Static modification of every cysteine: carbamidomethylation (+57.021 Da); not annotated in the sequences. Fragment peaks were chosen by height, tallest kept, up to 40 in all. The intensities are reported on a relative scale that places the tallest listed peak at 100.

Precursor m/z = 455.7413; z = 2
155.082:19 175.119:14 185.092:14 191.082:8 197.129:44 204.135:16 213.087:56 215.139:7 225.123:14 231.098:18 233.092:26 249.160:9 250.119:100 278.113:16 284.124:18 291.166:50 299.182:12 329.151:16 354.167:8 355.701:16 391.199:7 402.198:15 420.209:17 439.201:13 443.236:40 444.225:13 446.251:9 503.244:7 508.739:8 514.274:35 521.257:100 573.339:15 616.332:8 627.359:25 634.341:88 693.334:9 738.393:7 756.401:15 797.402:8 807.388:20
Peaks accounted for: 175.119 y1 +R; 443.236 y4 +PNG; 514.274 y5 +A; 627.359 y6 +L; 756.401 y7 +E; 155.082 b2 +GP; 284.124 b3 +E; 738.393 y7-H2O
Rank 1: GPELAPNGR (prob. 99%)
Precursor mass error: +1.3 ppm
Matched intensity: 18%
Neutral mass: 909.468 Da
Residues the ladder does not order: G1-P2, P6-G8

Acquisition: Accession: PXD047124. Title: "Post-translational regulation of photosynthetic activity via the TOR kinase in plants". Source species: Nicotiana benthamiana. The sample: material: leaf; treatment: vehicle (DMSO). Digest: trypsin. Spectra from Q Exactive, fragmentation method HCD.